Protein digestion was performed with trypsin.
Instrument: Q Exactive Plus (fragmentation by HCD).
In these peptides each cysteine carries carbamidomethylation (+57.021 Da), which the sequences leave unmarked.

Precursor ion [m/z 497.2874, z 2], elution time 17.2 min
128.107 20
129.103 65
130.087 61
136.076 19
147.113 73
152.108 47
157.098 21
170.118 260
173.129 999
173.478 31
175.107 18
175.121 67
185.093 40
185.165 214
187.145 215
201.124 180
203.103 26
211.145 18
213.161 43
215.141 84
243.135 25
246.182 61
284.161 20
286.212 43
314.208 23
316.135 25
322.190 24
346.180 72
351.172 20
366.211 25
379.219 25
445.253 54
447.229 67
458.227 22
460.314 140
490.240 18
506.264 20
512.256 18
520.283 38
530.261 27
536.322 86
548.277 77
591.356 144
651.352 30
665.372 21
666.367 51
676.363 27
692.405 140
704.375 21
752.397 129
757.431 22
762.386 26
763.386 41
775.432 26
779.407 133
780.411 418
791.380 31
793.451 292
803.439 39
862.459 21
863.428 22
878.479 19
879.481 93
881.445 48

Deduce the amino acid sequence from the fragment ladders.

For precursor m/z 497.2874 and charge 2+: neutral mass 992.560 Da.

We read the y series from the C-terminus, starting from water plus a proton (19.018):
y1 147.113: +128.095 = K
y2 246.182: +99.069 = V
y(n) 460.314: +214.132 = tentatively L/I + T, order unknown
y(n) 591.356: +131.042 = M
y(n) 692.405: +101.049 = T
y(n) 793.451: +101.046 = T
From the last y ion to the whole peptide (MH+): 200.12 = tentatively L/I + S, or T + V, order unknown

Partial sequence: [gap 200.12]TTM[gap 214.132]VK.

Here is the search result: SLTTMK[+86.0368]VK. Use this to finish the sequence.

SL weighs 200.116, for the gap of 200.12.
K[+86.0368] weighs 214.132, for the gap of 214.132.
Whole peptide: calculated 992.558 Da, measured 992.560.

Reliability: 90%
Peak identities: 129.103 (y1-H2O), 130.087 (y1-NH3), 147.113 (y1), 173.129 (a2), 175.107 (internal TT-CO), 185.093 (internal TT-H2O), 187.145 (internal LT-CO), 201.124 (b2), 203.103 (internal TT), 215.141 (internal LT), 246.182 (y2), 284.161 (b3-H2O), 286.212 (internal K[+86.0368]V-CO), 314.208 (internal K[+86.0368]V), 346.180 (internal MK[+86.0368]), 445.253 (internal MK[+86.0368]V), 447.229 (internal TMK[+86.0368]), 460.314 (y3), 548.277 (internal TTMK[+86.0368]), 591.356 (y4), 692.405 (y5), 793.451 (y6)